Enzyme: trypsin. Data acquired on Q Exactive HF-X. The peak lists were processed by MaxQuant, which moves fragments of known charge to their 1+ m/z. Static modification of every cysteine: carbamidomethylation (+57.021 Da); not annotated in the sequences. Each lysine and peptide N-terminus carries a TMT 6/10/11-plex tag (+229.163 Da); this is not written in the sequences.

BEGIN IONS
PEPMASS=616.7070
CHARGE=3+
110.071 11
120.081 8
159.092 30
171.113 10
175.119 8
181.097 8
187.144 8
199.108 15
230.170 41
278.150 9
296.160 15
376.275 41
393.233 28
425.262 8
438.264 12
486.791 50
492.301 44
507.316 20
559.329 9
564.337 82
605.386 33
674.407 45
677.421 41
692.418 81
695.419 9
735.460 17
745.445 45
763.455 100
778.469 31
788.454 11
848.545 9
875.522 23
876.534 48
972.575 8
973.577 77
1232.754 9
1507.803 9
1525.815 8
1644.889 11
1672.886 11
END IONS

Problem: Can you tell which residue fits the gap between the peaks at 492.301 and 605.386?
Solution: Gap: 113.085 | Match: leucine or isoleucine (L/I) | Residue mass: 113.084

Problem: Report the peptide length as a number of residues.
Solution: Its length is 13 residues.

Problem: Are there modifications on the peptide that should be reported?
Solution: Nope.

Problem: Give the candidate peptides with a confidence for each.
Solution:
1. YVISAIPPTLGMK (confident, 99%)

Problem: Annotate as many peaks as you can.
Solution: {"376.275": "y1", "507.316": "y2", "564.337": "y3", "677.421": "y4", "778.469": "y5", "875.522": "y6", "438.264": "y6++", "972.575": "y7", "486.791": "y7++", "393.233": "b1", "492.301": "b2", "605.386": "b3", "692.418": "b4", "763.455": "b5", "876.534": "b6", "674.407": "b4-H2O", "745.445": "b5-H2O", "735.460": "a5", "848.545": "a6", "171.113": "int LG", "181.097": "int PT-H2O", "199.108": "int PT", "278.150": "int PPT-H2O", "296.160": "int PPT", "230.170": "intact tag"}

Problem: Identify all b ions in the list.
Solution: b1, b2, b3, b4, b5 and b6.

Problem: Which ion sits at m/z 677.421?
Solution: m/z 677.421 is assigned as y4, that is, the last 4 residues (LGMK), charge 1+.